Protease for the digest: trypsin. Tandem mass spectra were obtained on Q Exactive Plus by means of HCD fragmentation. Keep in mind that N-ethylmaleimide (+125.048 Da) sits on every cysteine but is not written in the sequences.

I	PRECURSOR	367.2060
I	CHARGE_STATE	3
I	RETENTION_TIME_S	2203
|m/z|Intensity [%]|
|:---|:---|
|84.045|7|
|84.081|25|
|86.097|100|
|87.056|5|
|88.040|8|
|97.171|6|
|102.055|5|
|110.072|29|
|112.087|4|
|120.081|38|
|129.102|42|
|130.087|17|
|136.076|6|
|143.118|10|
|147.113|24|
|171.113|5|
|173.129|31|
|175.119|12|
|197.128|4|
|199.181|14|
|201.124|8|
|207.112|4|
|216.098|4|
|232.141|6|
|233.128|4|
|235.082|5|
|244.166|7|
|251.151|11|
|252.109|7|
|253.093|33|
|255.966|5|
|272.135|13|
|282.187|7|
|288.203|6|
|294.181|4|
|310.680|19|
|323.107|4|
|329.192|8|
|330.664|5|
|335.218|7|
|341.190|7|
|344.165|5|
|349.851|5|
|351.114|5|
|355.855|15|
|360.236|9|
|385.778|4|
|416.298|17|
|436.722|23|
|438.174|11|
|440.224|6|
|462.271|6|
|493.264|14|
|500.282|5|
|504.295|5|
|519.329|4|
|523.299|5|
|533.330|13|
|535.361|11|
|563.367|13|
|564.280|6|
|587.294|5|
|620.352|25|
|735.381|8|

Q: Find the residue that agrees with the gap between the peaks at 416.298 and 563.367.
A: Between the peaks lies a gap of 147.069, matching phenylalanine (F), for which the residue mass is 147.068.

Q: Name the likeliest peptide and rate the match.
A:
1. NHGEVFLRK, probability 0.98

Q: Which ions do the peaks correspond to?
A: {"Imm-E-H2O": 84.05, "Imm-K-NH3": 84.08, "Imm-L/I": 86.10, "a1": 87.06, "Imm-E": 102.06, "Imm-H": 110.07, "Imm-R-NH3": 112.09, "Imm-F": 120.08, "y1-H2O": 129.10, "y1-NH3": 130.09, "y1": 147.11, "b2-NH3": 235.08, "b2": 252.11, "y4²⁺": 282.19, "y8³⁺": 329.19, "y3": 416.30, "b4": 438.17, "y4": 563.37}